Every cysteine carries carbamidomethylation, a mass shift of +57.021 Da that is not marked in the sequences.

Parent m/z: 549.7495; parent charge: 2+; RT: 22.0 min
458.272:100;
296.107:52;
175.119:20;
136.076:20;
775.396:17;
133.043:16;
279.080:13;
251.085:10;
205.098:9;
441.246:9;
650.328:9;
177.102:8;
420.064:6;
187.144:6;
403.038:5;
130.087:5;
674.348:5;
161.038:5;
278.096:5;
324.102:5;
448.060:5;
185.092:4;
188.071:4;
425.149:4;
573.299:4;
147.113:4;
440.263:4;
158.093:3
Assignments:
- 175.119: y1
- 458.272: y4
- 573.299: y5
- 674.348: y6
- 775.396: y7
- 324.102: b2
- 425.149: b3
- 158.093: y1-NH3
- 440.263: y4-H2O
- 441.246: y4-NH3
- 133.043: a1
- 296.107: a2
- 185.092: int(PS)
- 136.076: imm. Y
Potential peptides:
1. CYTTDPSVR, firm, 99%
Chemical formula: C45H71N13O17S
Matched intensity: 73%
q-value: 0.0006
From protein: Plasminogen (PLG, A0A9L0SQ87)
Residues: 504-512
Taxon: Equus caballus
Observed mass: 1097.484 Da
Termini: one end was not made by the enzyme
Order taken from the database: C1-Y2, P6-V8

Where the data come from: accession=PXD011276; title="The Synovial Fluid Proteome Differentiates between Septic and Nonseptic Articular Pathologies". The sample was sourced from Equus caballus. Recorded for this sample: material: synovial fluid; health: osteochondrosis; extract: ProteoMiner low-abundance protein enrichment, on-bead tryptic digest. Digest: trypsin. The data come from Q Exactive.